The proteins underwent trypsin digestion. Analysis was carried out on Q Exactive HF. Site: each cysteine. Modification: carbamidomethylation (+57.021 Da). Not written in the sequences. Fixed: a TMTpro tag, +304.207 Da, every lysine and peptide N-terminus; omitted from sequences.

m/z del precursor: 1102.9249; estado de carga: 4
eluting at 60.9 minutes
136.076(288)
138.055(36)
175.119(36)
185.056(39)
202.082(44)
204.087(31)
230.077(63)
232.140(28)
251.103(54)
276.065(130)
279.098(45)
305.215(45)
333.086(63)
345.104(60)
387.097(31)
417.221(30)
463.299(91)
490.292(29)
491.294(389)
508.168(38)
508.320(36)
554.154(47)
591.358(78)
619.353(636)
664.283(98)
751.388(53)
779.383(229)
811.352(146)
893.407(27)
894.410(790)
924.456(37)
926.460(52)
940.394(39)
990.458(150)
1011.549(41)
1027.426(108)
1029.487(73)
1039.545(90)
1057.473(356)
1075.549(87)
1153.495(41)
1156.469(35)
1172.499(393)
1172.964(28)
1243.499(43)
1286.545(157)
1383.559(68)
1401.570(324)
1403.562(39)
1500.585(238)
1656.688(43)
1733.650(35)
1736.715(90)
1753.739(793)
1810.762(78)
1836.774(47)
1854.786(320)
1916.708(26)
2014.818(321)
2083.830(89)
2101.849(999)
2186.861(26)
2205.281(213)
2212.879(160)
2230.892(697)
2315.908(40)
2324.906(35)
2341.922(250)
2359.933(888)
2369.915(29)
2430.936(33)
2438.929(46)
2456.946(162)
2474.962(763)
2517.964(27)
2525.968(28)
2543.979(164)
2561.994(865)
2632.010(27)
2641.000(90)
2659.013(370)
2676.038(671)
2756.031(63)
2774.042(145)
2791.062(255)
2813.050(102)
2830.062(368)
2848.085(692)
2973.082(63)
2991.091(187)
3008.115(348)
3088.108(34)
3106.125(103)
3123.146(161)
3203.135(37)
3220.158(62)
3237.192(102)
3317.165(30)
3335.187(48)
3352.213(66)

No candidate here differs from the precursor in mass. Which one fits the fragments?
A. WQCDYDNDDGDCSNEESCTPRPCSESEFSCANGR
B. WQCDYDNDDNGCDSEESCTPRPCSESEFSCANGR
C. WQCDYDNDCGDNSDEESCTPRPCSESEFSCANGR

C
Looking at matched b and y ions, we get 30 for A, 31 for B and 36 for C.

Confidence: 0.99
Peak assignments:
- 136.076: immonium Y
- 175.119: y1
- 202.082: int. NS
- 230.077: int. DN
- 232.140: y2
- 251.103: int. DY-CO
- 276.065: int. CD
- 279.098: int. DY
- 305.215: cleaved tag
- 333.086: int. DCG
- 345.104: int. DND
- 417.221: y4
- 463.299: a1
- 491.294: b1
- 508.168: int. DYDN
- 554.154: int. CDYD
- 591.358: a2
- 619.353: b2
- 664.283: y6
- 751.388: a3
- 779.383: b3
- 811.352: y7
- 894.410: b4
- 940.394: y8
- 1027.426: y9
- 1057.473: b5
- 1156.469: y10
- 1172.499: b6
- 1243.499: y11
- 1286.545: b7
- 1383.559: b8-H2O
- 1401.570: b8
- 1500.585: y13
- 1656.688: y14
- 1733.650: b11
- 1736.715: y15-NH3
- 1753.739: y15
- 1836.774: y16-H2O
- 1854.786: y16
- 1916.708: b29 2+
- 2014.818: y17
- 2083.830: y18-H2O
- 2101.849: y18
- 2212.879: y19-H2O
- 2230.892: y19
- 2341.922: y20-H2O
- 2359.933: y20
- 2456.946: y21-H2O
- 2474.962: y21
- 2543.979: y22-H2O
- 2561.994: y22
- 2659.013: y23-NH3
- 2676.038: y23
- 2774.042: y24-NH3
- 2791.062: y24
- 2830.062: y25-H2O
- 2848.085: y25
- 2991.091: y26-NH3
- 3008.115: y26
- 3106.125: y27-NH3
- 3123.146: y27
- 3220.158: y28-NH3
- 3237.192: y28
- 3335.187: y29-NH3
- 3352.213: y29